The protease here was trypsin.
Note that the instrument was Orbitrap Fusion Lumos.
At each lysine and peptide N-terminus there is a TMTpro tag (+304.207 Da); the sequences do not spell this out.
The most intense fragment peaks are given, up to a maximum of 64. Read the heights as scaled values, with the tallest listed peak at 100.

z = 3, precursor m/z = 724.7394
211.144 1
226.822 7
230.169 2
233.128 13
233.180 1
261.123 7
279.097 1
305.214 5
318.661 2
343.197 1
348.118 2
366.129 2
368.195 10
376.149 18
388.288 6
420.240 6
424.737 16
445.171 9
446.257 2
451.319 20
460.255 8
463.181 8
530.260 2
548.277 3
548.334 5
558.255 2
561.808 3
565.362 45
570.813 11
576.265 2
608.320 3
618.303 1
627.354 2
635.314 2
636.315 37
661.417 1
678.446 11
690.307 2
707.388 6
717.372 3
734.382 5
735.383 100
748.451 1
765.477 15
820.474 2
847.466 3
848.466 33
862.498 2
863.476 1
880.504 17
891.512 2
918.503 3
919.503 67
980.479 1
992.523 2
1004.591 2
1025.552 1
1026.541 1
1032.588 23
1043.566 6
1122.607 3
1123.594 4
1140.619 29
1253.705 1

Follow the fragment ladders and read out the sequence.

The precursor has m/z 724.7394 and charge 3+, which gives a neutral mass of 2171.196 Da.

Start at 19.018 (water plus a proton) and follow the y series from the C-terminus:
y1 451.319: +432.301 = K(+304.21)
y2 565.362: +114.043 = N
y3 678.446: +113.084 = L/I
y4 765.477: +87.031 = S
y5 880.504: +115.027 = D
y6 1043.566: +163.062 = Y
y7 1140.619: +97.053 = P
y8 1253.705: +113.086 = L/I
Intact peptide (MH+) less the final y ion: 918.50 = an unresolved gap

b ladder from the N-terminus, baseline proton = 1.007:
b1 420.240: +419.233 = D with the terminal +304.21
b3 636.315: +216.075 = tentatively C + L/I, or D + T, or E + S, order unknown
b4 735.383: +99.068 = V
b5 848.466: +113.083 = L/I
b6 919.503: +71.037 = A
b7 1032.588: +113.085 = L/I

So far the sequence reads D<gap 216.075>VLALPYDSLNK, with masses in place of the unread parts. L stands for leucine or isoleucine, which have the same mass.

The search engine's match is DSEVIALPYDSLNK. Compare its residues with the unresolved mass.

216.075 = SE (calculated 216.075)
Its calculated mass is 2171.197 Da, and the precursor gives 2171.196.

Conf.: firm, 99%
Peak identities: 451.32 y1, 565.36 y2, 678.45 y3, 765.48 y4, 880.50 y5, 1043.57 y6, 1140.62 y7, 570.81 y7++, 1253.71 y8, 627.35 y8++, 420.24 b1, 636.32 b3, 735.38 b4, 848.47 b5, 919.50 b6, 1032.59 b7, 548.33 y2-NH3, 661.42 y3-NH3, 748.45 y4-NH3, 862.50 y5-H2O, 863.48 y5-NH3, 1025.55 y6-H2O, 1026.54 y6-NH3, 1122.61 y7-H2O, 1123.59 y7-NH3, 561.81 y7-H2O++, 618.30 b3-H2O, 717.37 b4-H2O, 608.32 a3, 707.39 a4, 820.47 a5, 891.51 a6, 1004.59 a7, 211.14 int. LP, 233.13 int. PY-CO, 261.12 int. PY, 279.10 int. YD, 348.12 int. YDS-H2O, 366.13 int. YDS, 376.15 int. PYD, 463.18 int. PYDS, 576.27 int. PYDSL, 690.31 int. PYDSLN, 305.21 whole tag